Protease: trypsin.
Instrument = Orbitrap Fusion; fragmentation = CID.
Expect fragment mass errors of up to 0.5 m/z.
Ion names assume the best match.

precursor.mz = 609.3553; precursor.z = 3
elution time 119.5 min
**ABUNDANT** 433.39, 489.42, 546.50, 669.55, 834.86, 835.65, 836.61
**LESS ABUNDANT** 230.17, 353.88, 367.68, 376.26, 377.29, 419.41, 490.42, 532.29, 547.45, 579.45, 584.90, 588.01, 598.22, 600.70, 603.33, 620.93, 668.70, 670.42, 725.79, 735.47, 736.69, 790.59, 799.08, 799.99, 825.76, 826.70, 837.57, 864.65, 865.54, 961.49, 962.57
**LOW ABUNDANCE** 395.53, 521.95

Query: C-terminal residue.
K, lysine.

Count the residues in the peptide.
A total of 9 residues.

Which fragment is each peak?
376.26 (y1); 433.39 (b3(2+)); 489.42 (y2); 490.42 (y2 iso1); 546.50 (b5(2+)); 669.55 (b7(2+)); 725.79 (b8(2+) or y8(2+)); 735.47 (y4); 864.65 (y5); 865.54 (b3); 961.49 (y6)

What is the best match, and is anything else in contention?
[+229.1629]-FK[+229.1629]MPEMDLK[+229.1629]
Conf.: 99%

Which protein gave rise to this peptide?
Protein AHNAK2 (AHNAK2, Q8IVF2), residues 2574 to 2582.

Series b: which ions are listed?
b3, b5 and b7.